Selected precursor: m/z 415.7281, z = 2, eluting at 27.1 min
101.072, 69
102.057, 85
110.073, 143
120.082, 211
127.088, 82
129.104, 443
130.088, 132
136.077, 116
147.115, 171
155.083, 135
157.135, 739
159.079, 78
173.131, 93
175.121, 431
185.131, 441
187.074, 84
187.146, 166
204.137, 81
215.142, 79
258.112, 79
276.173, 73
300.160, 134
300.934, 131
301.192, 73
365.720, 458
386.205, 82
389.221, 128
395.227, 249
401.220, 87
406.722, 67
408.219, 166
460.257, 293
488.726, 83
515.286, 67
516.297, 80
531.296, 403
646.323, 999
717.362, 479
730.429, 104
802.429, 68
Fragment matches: 175.121 [y1 +R] | 389.221 [y3 +VD] | 460.257 [y4 +A] | 531.296 [y5 +A] | 646.323 [y6 +D] | 717.362 [y7 +A] | 185.131 [b2 +LA] | 300.160 [b3 +D] | 157.135 [a2] | 406.722 [parent-H2O++] | 159.079 [AD-CO internal] | 187.074 [AD internal] | 258.112 [ADA internal]
Match: LADAAVDR
Conf.: 99%
Elemental formula: C34H59N11O13; Precursor error: +14.8 ppm; Intensity explained: 54%; Bond coverage: 6 of 7; Source protein: Small ribosomal subunit protein uS3 (rpsC, A0AB35G0I9); Position in protein: 47-54; Neutral mass: 829.442 Da; Order not shown by the fragments: V6-D7

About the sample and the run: Sample conditions: material: bacterial cells; medium: meat simulation medium; time: exponential growth phase. Proteins were subjected to digestion with trypsin. Spectra from Q Exactive HF-X, fragmentation method HCD.